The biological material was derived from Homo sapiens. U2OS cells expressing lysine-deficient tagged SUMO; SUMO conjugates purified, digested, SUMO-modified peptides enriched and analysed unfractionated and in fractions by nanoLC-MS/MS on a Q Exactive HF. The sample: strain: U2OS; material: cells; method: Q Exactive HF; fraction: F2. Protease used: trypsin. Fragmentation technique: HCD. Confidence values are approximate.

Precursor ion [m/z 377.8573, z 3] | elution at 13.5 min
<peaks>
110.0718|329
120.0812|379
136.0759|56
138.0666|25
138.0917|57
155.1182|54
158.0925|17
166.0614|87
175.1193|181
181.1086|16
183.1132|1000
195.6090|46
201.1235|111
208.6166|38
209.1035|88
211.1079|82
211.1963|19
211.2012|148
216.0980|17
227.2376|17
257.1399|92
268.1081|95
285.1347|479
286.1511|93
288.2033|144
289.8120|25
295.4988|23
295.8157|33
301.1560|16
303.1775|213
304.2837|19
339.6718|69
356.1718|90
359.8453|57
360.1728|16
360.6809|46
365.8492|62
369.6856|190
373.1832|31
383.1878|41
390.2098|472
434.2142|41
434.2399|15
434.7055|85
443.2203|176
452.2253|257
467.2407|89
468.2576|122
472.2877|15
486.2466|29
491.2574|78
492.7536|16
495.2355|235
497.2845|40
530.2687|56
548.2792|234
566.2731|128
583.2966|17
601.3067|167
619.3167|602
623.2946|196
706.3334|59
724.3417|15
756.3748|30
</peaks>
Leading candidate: EVFHAGTSQR
ID confidence: almost certain, 99%
Close rivals: n/a
Modifications: none
Explained intensity: 66%
Cleavages seen: 8 of 9
Organism: Homo sapiens
Measured neutral mass: 1130.550 Da
Order not fixed by the main ion series: E1-V2
Ions assigned:
immonium H	110.0718
immonium F	120.0812
y_1-17	158.0925
y_1	175.1193
int(HA-28)	181.1086
y_3^2	195.6090
a_2	201.1235
int(HA)	209.1035
b_2-18	211.1079
int(SQ)	216.0980
int(FH-28)	257.1399
int(FH)	285.1347
y_2-17	286.1511
y_6-18^2	301.1560
y_2	303.1775
int(FHA)	356.1718
y_7-18^2	369.6856
y_3-17	373.1832
y_3	390.2098
y_8-18^2	443.2203
y_8^2	452.2253
y_4	491.2574
y_9-18^2	492.7536
b_4-18	495.2355
y_5-18	530.2687
y_5	548.2792
b_5-18	566.2731
y_6-18	601.3067
y_6	619.3167
b_6-18	623.2946
b_7-18	724.3417
y_7	756.3748